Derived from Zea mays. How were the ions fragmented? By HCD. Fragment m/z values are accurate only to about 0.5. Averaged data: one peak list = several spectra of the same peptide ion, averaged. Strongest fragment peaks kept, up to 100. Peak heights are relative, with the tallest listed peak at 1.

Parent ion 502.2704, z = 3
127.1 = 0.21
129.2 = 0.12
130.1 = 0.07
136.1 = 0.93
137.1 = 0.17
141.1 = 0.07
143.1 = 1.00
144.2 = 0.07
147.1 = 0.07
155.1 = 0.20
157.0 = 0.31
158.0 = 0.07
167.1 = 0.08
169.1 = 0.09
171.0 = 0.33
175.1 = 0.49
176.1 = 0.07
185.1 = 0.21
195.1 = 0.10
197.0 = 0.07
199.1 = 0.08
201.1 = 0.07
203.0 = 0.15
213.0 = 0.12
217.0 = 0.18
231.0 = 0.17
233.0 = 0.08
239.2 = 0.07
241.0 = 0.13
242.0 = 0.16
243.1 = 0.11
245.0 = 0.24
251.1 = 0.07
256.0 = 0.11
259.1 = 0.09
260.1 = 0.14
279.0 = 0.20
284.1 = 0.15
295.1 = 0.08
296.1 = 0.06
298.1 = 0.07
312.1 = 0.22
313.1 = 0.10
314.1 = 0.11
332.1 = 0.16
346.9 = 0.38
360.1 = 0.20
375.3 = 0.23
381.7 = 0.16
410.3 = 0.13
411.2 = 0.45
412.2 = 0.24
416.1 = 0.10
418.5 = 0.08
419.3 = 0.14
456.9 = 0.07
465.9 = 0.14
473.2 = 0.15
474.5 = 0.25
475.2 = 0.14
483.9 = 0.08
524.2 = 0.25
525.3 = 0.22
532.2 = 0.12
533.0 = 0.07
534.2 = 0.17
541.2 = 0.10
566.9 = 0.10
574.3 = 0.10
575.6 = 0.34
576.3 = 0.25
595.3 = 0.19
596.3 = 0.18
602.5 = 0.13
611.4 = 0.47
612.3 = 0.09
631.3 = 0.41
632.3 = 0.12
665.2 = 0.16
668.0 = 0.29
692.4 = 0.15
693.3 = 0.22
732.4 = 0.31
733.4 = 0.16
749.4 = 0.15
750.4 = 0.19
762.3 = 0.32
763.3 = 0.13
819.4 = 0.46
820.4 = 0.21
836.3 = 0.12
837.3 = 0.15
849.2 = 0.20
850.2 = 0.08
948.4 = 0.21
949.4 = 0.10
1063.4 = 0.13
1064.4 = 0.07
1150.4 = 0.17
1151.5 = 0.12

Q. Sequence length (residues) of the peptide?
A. Residue count: 15.

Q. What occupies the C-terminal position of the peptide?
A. Arginine [R].

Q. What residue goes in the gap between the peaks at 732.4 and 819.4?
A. The interval measures 87.0 and matches serine (S), residue mass 87.0.

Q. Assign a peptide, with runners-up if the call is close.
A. GILASDESTGTIGKR
Reliability: 0.99
Lower-ranked matches: nothing close

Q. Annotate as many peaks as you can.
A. 175.1 y1; 360.1 y3; 473.2 y4; 574.3 y5; 631.3 y6; 732.4 y7; 819.4 y8; 410.3 y8²⁺; 948.4 y9; 475.2 y9²⁺; 1063.4 y10; 532.2 y10²⁺; 1150.4 y11; 575.6 y11²⁺; 611.4 y12²⁺; 668.0 y13²⁺; 171.0 b2; 284.1 b3; 157.0 y1-H2O; 143.1 a2; 632.3 y6 13C; 733.4 y7 13C; 820.4 y8 13C; 949.4 y9 13C; 1064.4 y10 13C; 1151.5 y11 13C

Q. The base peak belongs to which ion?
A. The ion a2 gives the peak at m/z 143.1; it corresponds to the first 2 residues (GI), charge 1+, minus CO.

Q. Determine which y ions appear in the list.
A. y1, y3, y4, y5, y6, y7, y8, y9, y10, y11, y12 and y13.